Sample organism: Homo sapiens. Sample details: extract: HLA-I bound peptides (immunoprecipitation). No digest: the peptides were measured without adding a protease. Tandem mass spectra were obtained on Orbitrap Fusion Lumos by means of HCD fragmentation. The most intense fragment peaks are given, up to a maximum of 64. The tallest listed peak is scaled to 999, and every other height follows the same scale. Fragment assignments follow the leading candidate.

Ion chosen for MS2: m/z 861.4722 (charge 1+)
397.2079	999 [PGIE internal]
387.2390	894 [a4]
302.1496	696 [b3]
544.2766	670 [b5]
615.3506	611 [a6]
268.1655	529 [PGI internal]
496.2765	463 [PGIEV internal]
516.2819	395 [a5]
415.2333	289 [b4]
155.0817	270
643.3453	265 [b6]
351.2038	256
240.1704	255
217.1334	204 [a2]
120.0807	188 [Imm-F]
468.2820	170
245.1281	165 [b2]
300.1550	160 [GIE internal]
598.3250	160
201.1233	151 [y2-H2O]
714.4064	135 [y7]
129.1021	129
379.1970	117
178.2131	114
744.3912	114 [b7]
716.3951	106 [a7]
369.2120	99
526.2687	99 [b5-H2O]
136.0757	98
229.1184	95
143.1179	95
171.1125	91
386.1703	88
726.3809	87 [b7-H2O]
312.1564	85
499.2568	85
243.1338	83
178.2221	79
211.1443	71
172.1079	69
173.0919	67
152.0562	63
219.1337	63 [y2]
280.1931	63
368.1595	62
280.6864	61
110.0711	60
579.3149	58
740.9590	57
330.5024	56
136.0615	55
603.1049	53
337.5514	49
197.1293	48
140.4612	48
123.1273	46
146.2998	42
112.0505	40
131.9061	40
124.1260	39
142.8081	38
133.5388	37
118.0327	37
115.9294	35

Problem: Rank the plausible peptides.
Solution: FPGIEVTV
Probability: 99%
Alternative assignments: none

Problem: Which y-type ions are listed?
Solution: y2 and y7.